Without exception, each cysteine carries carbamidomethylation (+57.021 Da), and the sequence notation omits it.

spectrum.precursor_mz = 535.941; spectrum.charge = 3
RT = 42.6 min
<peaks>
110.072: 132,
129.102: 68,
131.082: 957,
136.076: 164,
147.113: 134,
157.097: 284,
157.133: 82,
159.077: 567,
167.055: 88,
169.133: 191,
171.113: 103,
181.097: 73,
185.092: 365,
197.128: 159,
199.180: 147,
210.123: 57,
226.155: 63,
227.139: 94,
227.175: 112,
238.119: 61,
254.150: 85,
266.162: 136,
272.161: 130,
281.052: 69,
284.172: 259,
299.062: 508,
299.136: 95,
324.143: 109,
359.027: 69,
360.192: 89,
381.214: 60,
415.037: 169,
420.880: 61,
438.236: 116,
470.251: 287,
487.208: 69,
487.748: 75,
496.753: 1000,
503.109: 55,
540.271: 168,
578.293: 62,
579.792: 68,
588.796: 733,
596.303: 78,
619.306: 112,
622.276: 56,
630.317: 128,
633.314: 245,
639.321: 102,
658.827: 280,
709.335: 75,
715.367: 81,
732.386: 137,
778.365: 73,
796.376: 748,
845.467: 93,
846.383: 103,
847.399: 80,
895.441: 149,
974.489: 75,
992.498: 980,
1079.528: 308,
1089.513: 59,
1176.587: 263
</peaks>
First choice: SALGTPSPVYYWHK - 99%
Modified residues: none; Chemical formula: C77H108N18O20; Cleavages seen: 12 of 13; Source protein: V-set and immunoglobulin domain-containing protein 1 (VSIG1, Q86XK7); Position in protein: 163-176; Measured neutral mass: 1604.801 Da
Assigned peaks:
110.07,imm. H
129.10,y1-H2O
131.08,a2
136.08,imm. Y
147.11,y1
157.10,internal PS-CO
159.08,b2
169.13,internal PV-CO
171.11,internal LG
185.09,internal PS
197.13,internal PV
254.15,b3-H2O
266.16,y2-H2O
272.16,b3
284.17,y2
324.14,internal WH
360.19,internal PVY
381.21,internal PSPV
470.25,y3
487.21,internal YWH
496.75,y7++
540.27,y8++
579.79,y9-H2O++
588.80,y9++
596.30,b7-H2O
630.32,y10-H2O++
633.31,y4
639.32,y10++
658.83,y11-H2O++
709.34,internal PVYYW
715.37,y12-H2O++
796.38,y5
895.44,y6
992.50,y7
1079.53,y8
1176.59,y9

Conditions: The sample derives from Homo sapiens. Note that fragmentation was by HCD.